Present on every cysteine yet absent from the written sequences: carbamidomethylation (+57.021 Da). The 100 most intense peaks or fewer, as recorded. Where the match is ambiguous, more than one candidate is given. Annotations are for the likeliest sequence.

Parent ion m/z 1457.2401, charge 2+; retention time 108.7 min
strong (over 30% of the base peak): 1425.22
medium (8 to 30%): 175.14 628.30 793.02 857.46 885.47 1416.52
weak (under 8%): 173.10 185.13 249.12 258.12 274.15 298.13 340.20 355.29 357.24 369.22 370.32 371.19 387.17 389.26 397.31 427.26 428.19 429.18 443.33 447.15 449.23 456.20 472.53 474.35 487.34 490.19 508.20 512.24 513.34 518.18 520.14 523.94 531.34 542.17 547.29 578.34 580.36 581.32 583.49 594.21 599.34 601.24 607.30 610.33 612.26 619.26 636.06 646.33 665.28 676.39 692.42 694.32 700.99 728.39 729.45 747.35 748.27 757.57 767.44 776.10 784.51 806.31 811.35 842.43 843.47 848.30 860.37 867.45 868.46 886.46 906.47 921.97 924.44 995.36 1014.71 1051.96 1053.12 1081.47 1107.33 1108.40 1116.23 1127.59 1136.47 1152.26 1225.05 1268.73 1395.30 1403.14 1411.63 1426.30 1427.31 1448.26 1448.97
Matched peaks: y1 = 175.14; y3 = 387.17; y6 = 628.30; y7 = 784.51; y8 = 885.47; y10 = 1127.59; y14++ = 793.02; y15++ = 857.46; y16++ = 921.97; y18++ = 1051.96; y19++ = 1116.23; y21++ = 1225.05; y22++ = 1268.73; b2 = 249.12; b8 = 924.44; b12 = 1416.52; y3-H2O = 369.22; y8-NH3 = 868.46; b5-H2O = 594.21; b6-H2O = 665.28; b8-H2O = 906.47; precursor-H2O++ = 1448.26; y8 isotope = 886.46
Interpretation: M(ox)TESFAQLFEESLKEIETRPGSIVR (almost certain, 99%)
Modifications: oxidation on M1
Molecular formula: C127H205N33O43S
Explained intensity: 38%
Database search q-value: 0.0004
Observed mass: 2912.466 Da

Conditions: Organism(s): Salmonella phage SPN3US. Cleavage enzyme: trypsin. Analysis was carried out on Orbitrap Fusion Lumos. Fragments were measured at unit resolution, so match them within 0.5 m/z.